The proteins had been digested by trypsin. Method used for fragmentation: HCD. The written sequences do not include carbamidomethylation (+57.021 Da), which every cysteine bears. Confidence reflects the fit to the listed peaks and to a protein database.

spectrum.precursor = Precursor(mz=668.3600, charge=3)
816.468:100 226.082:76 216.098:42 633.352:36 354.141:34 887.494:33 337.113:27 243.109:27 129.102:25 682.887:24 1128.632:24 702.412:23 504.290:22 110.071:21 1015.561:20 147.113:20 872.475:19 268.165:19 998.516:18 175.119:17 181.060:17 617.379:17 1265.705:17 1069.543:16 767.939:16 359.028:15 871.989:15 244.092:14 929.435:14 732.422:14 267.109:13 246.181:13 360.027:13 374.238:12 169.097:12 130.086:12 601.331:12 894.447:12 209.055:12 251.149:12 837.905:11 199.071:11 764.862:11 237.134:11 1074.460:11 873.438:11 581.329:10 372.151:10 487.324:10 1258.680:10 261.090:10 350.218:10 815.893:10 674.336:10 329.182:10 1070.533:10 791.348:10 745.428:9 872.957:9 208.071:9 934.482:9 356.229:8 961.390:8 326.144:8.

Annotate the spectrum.
147.113: y1; 246.181: y2; 374.238: y3; 487.324: y4; 702.412: y7; 887.494: y9; 1015.561: y10; 1128.632: y11; 1265.705: y12; 633.352: y12++; 682.887: y13++; 732.422: y14++; 767.939: y15++; 816.468: y16++; 244.092: b2; 372.151: b3; 129.102: y1-H2O; 130.086: y1-NH3; 356.229: y3-H2O; 998.516: y10-NH3; 871.989: y17-NH3++; 226.082: b2-H2O; 354.141: b3-H2O; 216.098: a2; 169.097: int. PA; 237.134: int. VH; 243.109: int. NQ; 251.149: int. HL; 268.165: int. PAV; 329.182: int. GSAI; 350.218: int. VHL; 504.290: int. PAVVH; 617.379: int. PAVVHL; 110.071: Imm-H

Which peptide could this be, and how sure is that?
ENQPAVVHLQGQGSAIQVK, 99%

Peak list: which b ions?
b2 and b3.

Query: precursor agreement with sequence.
The calculated m/z equals 668.3605; accordingly, the error equals -0.7 ppm.

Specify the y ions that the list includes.
y1, y2, y3, y4, y7, y9, y10, y11, y12, y13, y14, y15 and y16.